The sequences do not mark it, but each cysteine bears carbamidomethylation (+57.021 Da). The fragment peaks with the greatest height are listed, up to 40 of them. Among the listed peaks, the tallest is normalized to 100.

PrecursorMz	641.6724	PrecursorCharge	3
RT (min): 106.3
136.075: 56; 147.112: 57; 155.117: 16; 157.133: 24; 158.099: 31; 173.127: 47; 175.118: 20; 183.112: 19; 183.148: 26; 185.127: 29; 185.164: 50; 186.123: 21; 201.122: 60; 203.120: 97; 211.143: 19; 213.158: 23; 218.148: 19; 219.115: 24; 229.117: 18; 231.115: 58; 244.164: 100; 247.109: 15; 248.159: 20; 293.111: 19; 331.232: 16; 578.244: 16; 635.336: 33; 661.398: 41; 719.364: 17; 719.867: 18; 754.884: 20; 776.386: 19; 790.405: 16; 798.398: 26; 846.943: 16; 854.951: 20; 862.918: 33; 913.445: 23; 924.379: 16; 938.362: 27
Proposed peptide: MVLAAAGGVNHDELVDLAK
Certainty: strong, 90%
Modified residues: none
Formula: C83H139N23O27S
Calculated mass: 1921.9931 Da
Intensity explained: 32%
Cleavages seen: 7 of 18
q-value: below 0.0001
Protein's organism: Sparus aurata
Order not shown by the fragments: M1-V2, A6-D16
Fragment matches:
136.075: 56 (none); 147.112: 57 (y1); 155.117: 16 (none); 157.133: 24 (none); 158.099: 31 (none); 173.127: 47 (none); 175.118: 20 (none); 183.112: 19 (none); 183.148: 26 (none); 185.127: 29 (none); 185.164: 50 (none); 186.123: 21 (none); 201.122: 60 (y2-17); 203.120: 97 (a2); 211.143: 19 (none); 213.158: 23 (none); 218.148: 19 (y2); 219.115: 24 (none); 229.117: 18 (none); 231.115: 58 (b2); 244.164: 100 (none); 247.109: 15 (none); 248.159: 20 (none); 293.111: 19 (none); 331.232: 16 (y3); 578.244: 16 (none); 635.336: 33 (none); 661.398: 41 (none); 719.364: 17 (y14^2); 719.867: 18 (y14^2 M+1); 754.884: 20 (y15^2); 776.386: 19 (none); 790.405: 16 (y16^2); 798.398: 26 (none); 846.943: 16 (y17^2); 854.951: 20 (none); 862.918: 33 (none); 913.445: 23 (none); 924.379: 16 (none); 938.362: 27 (none)

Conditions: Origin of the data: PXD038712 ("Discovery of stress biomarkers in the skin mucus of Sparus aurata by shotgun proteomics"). The biological source of the sample is Sparus aurata. Sample conditions: material: skin mucus; treatment: repeated net-handling. Digested with trypsin. Spectra were acquired on Q Exactive.